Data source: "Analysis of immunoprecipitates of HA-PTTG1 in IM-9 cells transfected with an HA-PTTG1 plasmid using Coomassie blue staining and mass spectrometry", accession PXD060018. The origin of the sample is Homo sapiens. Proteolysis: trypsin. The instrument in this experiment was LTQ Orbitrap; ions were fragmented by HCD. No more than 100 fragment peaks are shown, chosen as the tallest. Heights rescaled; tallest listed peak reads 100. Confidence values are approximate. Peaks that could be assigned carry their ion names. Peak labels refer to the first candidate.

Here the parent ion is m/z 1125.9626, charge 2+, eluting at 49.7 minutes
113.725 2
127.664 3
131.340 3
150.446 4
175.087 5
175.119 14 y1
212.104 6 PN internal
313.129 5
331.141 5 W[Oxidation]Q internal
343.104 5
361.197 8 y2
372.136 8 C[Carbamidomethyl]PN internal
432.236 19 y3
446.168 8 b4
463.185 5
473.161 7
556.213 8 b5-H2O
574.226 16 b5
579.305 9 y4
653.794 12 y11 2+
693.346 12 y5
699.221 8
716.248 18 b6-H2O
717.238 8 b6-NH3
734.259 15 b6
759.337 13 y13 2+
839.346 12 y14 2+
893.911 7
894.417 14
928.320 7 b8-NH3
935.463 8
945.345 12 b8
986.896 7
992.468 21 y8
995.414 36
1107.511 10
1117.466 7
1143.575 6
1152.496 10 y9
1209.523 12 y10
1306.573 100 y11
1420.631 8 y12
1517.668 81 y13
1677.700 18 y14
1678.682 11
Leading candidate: AGDW[Oxidation]QC[Carbamidomethyl]PNPGC[Carbamidomethyl]GNQNFAWR - likely, 70%; alternatively anything else - long shot, 30%